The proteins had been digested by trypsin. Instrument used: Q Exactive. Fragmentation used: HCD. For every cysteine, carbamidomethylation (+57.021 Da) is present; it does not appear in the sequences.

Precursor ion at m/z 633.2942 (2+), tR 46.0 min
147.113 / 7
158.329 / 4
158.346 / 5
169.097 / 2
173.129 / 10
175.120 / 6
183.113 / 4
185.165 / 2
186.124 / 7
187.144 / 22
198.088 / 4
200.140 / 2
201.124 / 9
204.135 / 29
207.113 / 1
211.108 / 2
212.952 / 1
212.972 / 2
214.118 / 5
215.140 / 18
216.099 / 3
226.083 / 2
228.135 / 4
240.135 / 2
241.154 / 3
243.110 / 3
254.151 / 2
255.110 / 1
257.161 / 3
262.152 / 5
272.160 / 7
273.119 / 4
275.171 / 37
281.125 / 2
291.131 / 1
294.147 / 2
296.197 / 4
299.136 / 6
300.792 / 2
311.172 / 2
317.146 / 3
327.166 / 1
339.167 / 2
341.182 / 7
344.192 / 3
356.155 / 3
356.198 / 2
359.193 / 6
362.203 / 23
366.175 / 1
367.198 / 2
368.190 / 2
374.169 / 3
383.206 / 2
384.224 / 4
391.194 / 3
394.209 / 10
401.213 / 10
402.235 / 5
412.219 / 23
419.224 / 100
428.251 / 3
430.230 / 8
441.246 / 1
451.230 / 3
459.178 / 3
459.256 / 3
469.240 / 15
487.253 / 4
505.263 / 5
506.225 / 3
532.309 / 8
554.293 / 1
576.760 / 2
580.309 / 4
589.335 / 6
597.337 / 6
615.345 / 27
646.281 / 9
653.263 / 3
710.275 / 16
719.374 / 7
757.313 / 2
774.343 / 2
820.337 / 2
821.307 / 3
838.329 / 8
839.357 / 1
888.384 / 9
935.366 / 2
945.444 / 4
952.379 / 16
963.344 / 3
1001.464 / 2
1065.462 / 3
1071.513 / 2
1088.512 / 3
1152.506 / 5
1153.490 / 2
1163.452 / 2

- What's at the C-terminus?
  It is arginine (R).

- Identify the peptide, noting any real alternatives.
  LSLNQGM(+15.99)DESR
Assignment confidence: 99%

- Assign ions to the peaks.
  y1 175.120, y2 262.152, y3 391.194, y4 506.225, y5 653.263, y6 710.275, y7 838.329, y8 952.379, y9 1065.462, y10 1152.506, y10²⁺ 576.760, b2 201.124, b4 428.251, y3-NH3 374.169, y6-CH4SO 646.281, y7-CH4SO 774.343, y7-H2O 820.337, y7-NH3 821.307, y8-CH4SO 888.384, y8-NH3 935.366, y9-CH4SO 1001.464, b2-H2O 183.113, b3-H2O 296.197, a2 173.129

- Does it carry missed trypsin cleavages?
  Missed sites: 0.

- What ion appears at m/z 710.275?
  It is y6 at m/z 710.275: the last 6 residues (GMDESR), charge 1+.